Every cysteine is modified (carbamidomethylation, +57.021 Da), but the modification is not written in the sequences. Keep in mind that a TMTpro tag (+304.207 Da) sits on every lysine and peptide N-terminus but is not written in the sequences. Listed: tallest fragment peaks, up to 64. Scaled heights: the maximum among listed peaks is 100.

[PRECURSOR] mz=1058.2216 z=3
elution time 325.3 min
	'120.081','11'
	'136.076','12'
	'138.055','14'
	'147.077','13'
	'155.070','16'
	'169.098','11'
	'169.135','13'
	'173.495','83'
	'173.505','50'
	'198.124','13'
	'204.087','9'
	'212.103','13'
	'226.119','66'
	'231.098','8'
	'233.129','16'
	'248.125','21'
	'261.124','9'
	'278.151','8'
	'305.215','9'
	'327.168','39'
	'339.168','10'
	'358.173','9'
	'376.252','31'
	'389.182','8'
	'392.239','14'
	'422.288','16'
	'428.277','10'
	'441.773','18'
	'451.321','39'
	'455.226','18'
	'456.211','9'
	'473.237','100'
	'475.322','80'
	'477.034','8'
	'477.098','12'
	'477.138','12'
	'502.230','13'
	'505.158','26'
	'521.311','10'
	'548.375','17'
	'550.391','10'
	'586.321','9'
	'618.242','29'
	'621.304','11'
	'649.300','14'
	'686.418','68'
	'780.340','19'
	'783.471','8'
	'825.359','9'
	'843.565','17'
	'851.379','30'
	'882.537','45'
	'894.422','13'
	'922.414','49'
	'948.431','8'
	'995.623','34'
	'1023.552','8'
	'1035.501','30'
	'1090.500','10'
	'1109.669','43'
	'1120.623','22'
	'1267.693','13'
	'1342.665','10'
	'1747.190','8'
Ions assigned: 120.08 (imm. F); 136.08 (imm. Y); 147.08 (y(1)); 231.10 (y(2)-NH3); 248.13 (y(2)); 305.22 (whole tag); 327.17 (PQT internal); 339.17 (PPSG internal); 358.17 (y(3)-H2O); 376.25 (b(1)); 389.18 (PYQ internal); 455.23 (y(4)-H2O); 456.21 (y(4)-NH3); 473.24 (y(4)); 475.32 (b(2)); 502.23 (PPSGY internal); 521.31 (PNPVI internal); 586.32 (y(5)); 649.30 (PPSGYF internal); 686.42 (b(4)); 783.47 (b(5)); 882.54 (b(6)); 995.62 (b(7)); 1109.67 (b(8))
Plausible peptides:
1) AVPNPVINPYQPAPPSGYFMAAIPQTQ (confidence 0.90)
Mods: only the fixed ones
Molecular formula: C141[13C]7H223N33[15N]2O40S
Calculated monoisotopic mass: 3171.6388 Da
Precursor error: +1.3 ppm
Backbone bonds with an ion: 11 of 26
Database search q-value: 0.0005
Source protein: Polyadenylate-binding protein 1 (Pabpc1, P29341)
Specificity: one end was not made by the enzyme
Order not fixed by the main ion series: P3-N4, P9-A22, P24-Q25

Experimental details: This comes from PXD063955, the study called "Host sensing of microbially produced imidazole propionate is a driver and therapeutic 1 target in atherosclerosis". Derived from Mus musculus. enzyme=trypsin. Acquisition: HCD on Orbitrap Fusion.